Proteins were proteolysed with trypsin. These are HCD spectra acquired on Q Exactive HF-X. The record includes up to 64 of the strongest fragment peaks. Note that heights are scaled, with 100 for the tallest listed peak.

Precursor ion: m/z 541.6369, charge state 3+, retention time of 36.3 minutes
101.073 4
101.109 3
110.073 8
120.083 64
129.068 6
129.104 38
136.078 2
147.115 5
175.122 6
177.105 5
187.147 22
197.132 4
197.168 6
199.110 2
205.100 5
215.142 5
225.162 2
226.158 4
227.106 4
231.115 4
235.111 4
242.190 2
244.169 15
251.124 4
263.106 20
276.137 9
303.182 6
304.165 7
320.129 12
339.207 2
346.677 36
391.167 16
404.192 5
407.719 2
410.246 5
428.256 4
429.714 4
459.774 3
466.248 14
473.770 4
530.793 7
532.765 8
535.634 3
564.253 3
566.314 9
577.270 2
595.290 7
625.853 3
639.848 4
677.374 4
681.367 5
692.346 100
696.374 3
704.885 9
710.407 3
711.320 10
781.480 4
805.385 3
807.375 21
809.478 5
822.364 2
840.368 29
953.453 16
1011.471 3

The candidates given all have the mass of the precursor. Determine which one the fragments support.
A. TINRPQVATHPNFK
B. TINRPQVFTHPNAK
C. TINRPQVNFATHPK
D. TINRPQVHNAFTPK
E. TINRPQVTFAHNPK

Pick D, TINRPQVHNAFTPK. Count the b and y ions that match: 6 for A, 7 for B, 7 for C, 12 for D and 8 for E.

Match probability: 99%
Peak assignments: 147.115 (y1+), 244.169 (y2+), 677.374 (y6+), 407.719 (y7++), 704.885 (y12++), 215.142 (b2+), 710.407 (b6+), 809.478 (b7+), 473.770 (b8++), 530.793 (b9++), 566.314 (b10++), 639.848 (b11++), 129.104 (y1-H2O+), 226.158 (y2-H2O+), 696.374 (y12-NH3++), 197.132 (b2-H2O+), 681.367 (b12-H2O++), 187.147 (a2+), 781.480 (a7+), 535.634 (precursor-H2O+++), 101.073 (imm. Q), 101.109 (imm. K), 110.073 (imm. H), 120.083 (imm. F)